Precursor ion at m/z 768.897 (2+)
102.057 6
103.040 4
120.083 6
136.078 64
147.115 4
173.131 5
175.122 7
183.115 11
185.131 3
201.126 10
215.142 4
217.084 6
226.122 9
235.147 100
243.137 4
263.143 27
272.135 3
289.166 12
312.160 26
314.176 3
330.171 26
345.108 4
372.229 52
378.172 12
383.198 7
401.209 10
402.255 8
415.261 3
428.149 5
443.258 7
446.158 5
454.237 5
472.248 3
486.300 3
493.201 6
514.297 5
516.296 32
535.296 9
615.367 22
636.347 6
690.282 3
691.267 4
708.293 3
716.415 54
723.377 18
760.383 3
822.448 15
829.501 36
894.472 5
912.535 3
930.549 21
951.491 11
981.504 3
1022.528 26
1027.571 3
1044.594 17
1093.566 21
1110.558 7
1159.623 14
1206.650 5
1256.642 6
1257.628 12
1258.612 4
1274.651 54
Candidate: YVDDNTLTVNINR - 99%
PTMs: none
Formula: C65H105N19O24
Monoisotopic mass: 1535.7580 Da
Intensity explained: 61%
Bond coverage: 11 of 12
Neutral mass: 1535.779 Da
Stretches of unproven order: Y1-V2
Ion assignments:
immonium Y 136.08
y1 175.12
internal TL 215.14
a2 235.15
b2 263.14
y2 289.17
internal DDN 345.11
b3 378.17
y3 402.26
internal TLTV 415.26
internal DDNT 446.16
b4 493.20
y4 516.30
y5 615.37
b6-H2O 690.28
b6-NH3 691.27
b6 708.29
y6 716.42
precursor-NH3++ 760.38
y7 829.50
y8-H2O 912.54
y8 930.55
y9-NH3 1027.57
y9 1044.59
y10 1159.62
y11-H2O 1256.64
y11-NH3 1257.63
y11 1274.65
Likely interfering peptide: LSELAAEVSTYPQK [z=2] - y1 147.12, b2 201.13, b3 330.17, y3 372.23, b4 443.26, b5 514.30, y4 535.30, y5 636.35, y6 723.38, y7 822.45, y8 951.49, y9 1022.53, y10 1093.57, y11 1206.65

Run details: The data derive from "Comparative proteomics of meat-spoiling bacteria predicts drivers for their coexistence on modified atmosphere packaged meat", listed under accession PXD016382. Sample details: material: bacterial cells; medium: meat simulation medium; time: exponential growth phase. The proteins underwent trypsin digestion. Fragmentation was carried out by HCD, with Q Exactive HF-X as the instrument.